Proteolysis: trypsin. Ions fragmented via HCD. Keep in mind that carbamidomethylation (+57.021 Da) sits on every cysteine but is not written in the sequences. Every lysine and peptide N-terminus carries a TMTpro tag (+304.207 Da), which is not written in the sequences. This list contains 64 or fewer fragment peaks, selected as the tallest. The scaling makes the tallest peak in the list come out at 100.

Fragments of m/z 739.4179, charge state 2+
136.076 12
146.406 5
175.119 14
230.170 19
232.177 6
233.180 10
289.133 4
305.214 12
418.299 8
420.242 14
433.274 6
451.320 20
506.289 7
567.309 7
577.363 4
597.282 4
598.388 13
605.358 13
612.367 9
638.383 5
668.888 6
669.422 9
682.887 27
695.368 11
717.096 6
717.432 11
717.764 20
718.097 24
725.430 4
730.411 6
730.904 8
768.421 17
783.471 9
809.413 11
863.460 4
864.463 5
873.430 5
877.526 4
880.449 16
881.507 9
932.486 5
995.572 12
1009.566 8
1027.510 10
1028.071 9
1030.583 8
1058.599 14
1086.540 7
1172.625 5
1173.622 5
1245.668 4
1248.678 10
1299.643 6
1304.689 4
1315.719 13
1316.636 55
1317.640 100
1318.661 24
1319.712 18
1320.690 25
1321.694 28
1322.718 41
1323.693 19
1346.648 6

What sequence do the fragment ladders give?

The neutral mass is 1476.821 Da for the 2+ precursor at m/z 739.4179.

Here is the y series, read from the C-terminus and starting from water plus a proton (19.018):
y1 451.320: +432.302 = K(+304.21)
y2 598.388: +147.068 = F
y3 669.422: +71.034 = A
y4 783.471: +114.049 = N
y6 1058.599: +275.128 = maybe F + Q; order not shown
What is left from the last y ion to MH+: 419.23 = D with the terminal +304.21

b ions in order from the N-terminus, measured from a proton (1.007):
b1 420.242: +419.235 = D with the terminal +304.21
b2 567.309: +147.067 = F
b3 695.368: +128.059 = Q
b4 809.413: +114.045 = N
b5 880.449: +71.036 = A
b6 1027.510: +147.061 = F
Last b ion to whole peptide (MH+, less water): 432.31 = K(+304.21)

The spectrum is assigned to DFQNAFK, calculated mass 1476.822 Da.

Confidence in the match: 99%
Fragment ions: y(1) at 451.32; y(2) at 598.39; y(3) at 669.42; y(4) at 783.47; y(6) at 1058.60; b(1) at 420.24; b(2) at 567.31; b(3) at 695.37; b(4) at 809.41; b(5) at 880.45; b(6) at 1027.51; precursor-H2O++ at 730.41; precursor-NH3++ at 730.90; tag ion at 305.21